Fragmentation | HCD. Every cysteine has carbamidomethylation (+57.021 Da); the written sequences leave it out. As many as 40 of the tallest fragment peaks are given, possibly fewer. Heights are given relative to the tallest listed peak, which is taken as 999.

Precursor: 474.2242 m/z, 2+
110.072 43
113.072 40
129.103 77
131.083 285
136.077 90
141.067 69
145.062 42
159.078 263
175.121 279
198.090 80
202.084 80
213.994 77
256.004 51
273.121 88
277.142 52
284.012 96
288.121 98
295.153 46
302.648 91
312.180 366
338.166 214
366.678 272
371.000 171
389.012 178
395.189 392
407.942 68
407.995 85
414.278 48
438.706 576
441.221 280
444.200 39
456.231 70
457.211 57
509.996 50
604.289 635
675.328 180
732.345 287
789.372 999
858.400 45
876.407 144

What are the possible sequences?
ASGGAYEHR
Confidence in the match: 0.99

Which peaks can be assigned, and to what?
m/z 110.072: Imm-H
m/z 131.083: a2
m/z 136.077: Imm-Y
m/z 141.067: b2-H2O
m/z 145.062: internal SG
m/z 159.078: b2
m/z 175.121: y1
m/z 198.090: b3-H2O
m/z 202.084: internal SGG
m/z 273.121: b4
m/z 295.153: y2-NH3
m/z 302.648: y4++
m/z 312.180: y2
m/z 338.166: y5++
m/z 366.678: y6++
m/z 395.189: y7++
m/z 438.706: y8++
m/z 441.221: y3
m/z 604.289: y4
m/z 675.328: y5
m/z 732.345: y6
m/z 789.372: y7
m/z 858.400: y8-H2O
m/z 876.407: y8

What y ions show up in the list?
y1, y2, y3, y4, y5, y6, y7 and y8.

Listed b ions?
b2 and b4.